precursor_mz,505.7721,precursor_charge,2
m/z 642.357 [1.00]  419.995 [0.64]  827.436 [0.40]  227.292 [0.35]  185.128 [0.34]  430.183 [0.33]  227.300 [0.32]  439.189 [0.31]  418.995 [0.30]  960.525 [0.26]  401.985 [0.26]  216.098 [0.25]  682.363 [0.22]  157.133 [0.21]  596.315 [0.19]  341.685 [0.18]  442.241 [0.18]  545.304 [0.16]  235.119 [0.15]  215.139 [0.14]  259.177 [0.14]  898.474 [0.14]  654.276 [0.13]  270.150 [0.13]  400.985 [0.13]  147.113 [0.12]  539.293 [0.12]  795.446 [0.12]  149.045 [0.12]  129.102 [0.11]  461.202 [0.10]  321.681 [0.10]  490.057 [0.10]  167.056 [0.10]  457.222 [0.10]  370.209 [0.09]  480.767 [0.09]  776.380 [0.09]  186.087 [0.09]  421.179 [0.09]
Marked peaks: 545.304 = y5, 682.363 = y6, 341.685 = y6++, 795.446 = y7, 216.098 = b2
Matches: {"SQIHEAAVR": 0.65}

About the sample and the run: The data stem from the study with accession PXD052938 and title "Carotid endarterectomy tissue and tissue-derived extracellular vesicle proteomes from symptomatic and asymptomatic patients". The sample material stems from Homo sapiens. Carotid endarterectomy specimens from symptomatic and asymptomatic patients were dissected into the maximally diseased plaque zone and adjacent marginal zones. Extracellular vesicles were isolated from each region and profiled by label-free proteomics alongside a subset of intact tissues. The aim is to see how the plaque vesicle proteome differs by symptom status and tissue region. The proteins underwent trypsin digestion. For these measurements the instrument was Orbitrap Exploris 480 and fragmentation was done by HCD.